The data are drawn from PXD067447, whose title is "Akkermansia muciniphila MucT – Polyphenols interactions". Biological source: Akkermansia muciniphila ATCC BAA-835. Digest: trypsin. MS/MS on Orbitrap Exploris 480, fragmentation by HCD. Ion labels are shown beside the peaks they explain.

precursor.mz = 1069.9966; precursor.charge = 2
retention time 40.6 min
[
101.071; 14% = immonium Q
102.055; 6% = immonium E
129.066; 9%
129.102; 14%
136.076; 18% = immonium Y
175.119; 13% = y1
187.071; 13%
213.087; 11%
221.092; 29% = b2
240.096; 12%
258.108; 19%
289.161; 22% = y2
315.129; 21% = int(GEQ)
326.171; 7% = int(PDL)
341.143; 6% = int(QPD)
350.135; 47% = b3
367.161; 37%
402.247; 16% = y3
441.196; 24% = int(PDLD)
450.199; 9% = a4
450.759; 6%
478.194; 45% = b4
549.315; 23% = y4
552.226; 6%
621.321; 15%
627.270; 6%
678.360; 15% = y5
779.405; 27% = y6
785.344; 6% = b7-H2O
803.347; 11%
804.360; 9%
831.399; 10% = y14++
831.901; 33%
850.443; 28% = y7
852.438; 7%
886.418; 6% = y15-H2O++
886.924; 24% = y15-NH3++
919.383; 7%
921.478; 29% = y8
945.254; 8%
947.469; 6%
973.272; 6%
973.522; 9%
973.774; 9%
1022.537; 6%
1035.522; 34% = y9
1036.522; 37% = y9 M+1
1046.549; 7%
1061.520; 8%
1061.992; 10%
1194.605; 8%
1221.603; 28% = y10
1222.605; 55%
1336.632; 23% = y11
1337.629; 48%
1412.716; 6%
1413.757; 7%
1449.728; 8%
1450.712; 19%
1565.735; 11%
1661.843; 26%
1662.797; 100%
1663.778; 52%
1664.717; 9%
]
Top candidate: YGEQPDLDWNAATEFINR (prob. 99%)
Error: +3.8 ppm; Bond coverage: 14 of 17; Protein match: Cycloartenol synthase-like protein (Amuc_0525, B2UNZ3); Location: 200-217; Taxon: Akkermansia muciniphila; Observed mass: 2137.979 Da